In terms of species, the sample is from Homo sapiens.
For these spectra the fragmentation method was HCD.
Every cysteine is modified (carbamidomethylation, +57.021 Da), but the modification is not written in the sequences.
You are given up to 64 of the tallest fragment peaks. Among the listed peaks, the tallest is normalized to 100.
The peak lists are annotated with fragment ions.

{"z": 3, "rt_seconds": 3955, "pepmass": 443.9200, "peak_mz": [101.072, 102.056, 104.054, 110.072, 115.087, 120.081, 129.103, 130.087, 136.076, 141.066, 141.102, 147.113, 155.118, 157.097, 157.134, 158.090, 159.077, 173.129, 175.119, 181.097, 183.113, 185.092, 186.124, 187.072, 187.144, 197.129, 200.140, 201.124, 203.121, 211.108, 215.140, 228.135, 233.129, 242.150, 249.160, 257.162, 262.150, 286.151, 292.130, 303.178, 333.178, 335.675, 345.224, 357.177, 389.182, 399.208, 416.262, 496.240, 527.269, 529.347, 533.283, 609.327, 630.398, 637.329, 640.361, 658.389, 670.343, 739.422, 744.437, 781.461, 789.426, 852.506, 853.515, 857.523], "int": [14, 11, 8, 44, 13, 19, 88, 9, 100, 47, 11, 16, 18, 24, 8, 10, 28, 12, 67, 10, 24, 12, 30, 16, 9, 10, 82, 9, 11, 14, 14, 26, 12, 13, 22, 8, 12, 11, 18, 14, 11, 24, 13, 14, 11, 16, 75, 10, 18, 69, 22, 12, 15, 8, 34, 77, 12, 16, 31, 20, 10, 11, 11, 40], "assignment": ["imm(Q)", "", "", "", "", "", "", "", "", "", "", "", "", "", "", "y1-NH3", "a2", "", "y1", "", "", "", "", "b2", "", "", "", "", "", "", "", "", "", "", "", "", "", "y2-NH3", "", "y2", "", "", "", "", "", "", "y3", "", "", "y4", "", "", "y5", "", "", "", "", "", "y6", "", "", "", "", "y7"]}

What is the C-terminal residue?
R (arginine).

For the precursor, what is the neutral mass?
Subtract 1.00728 from the m/z and multiply the result by 3: 1328.738 Da.

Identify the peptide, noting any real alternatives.
1. ADTGKLNTLLQR, very strong, 99%

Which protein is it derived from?
Heterogeneous nuclear ribonucleoprotein U (HNRNPU, Q00839), residues 547 to 558.

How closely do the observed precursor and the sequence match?
Using the theoretical m/z of 443.9210, one obtains an error of -2.3 ppm.

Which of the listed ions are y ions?
y1, y2, y3, y4, y5, y6 and y7.